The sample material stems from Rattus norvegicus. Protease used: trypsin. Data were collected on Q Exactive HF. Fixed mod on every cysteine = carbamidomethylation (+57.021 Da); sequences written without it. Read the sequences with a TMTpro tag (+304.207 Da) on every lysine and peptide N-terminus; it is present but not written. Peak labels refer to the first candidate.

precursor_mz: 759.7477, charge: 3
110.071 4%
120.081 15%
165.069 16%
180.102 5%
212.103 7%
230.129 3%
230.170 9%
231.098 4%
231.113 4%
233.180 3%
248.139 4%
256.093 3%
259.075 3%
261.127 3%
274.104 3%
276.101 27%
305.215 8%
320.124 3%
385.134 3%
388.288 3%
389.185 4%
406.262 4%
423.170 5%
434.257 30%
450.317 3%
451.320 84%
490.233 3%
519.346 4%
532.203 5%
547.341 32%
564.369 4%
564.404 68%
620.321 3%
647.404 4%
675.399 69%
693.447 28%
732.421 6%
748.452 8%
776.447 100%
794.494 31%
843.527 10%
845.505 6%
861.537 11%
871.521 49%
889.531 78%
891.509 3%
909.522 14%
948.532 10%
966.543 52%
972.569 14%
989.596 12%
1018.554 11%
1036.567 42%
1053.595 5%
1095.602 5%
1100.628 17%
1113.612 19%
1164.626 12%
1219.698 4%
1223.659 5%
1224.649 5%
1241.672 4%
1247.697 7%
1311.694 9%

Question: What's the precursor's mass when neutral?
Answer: First m/z − 1.00728, then × 3: 2276.221 Da.

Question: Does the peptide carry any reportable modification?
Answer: Yes, record oxidation on M6.

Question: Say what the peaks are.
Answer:
120.081 imm(F)
231.098 internal TE
256.093 internal GDT-H2O
261.127 internal LM(+15.99)
274.104 internal GDT
276.101 internal M(+15.99)Q
305.215 cleaved tag
320.124 internal FGD
389.185 internal LM(+15.99)Q
406.262 a1
423.170 internal M(+15.99)QF
434.257 b1
451.320 y1
490.233 internal QTLM(+15.99)
519.346 a2
547.341 b2
564.404 y2
647.404 a3
675.399 b3
693.447 y3
748.452 a4
776.447 b4
794.494 y4
861.537 a5
871.521 b5-H2O
889.531 b5
891.509 y5-H2O
909.522 y5
948.532 y6-H2O
966.543 y6
972.569 b6-CH4SO
1018.554 b6-H2O
1036.567 b6
1095.602 y7-H2O
1100.628 b7-CH4SO
1113.612 y7
1164.626 b7
1223.659 y8-H2O
1224.649 y8-NH3
1241.672 y8
1247.697 b8-CH4SO
1311.694 b8

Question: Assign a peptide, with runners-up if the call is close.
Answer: EIQTLM(+15.99)QFGDTEIK (prob. 99%)

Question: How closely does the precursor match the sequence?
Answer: By calculation the m/z is 759.7479, which means an error of -0.3 ppm.

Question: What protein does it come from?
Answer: Heat shock 70 kDa protein 12A (Hspa12a, A0A8I6A691), residues 657 to 670.

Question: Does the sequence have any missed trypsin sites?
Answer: None were missed.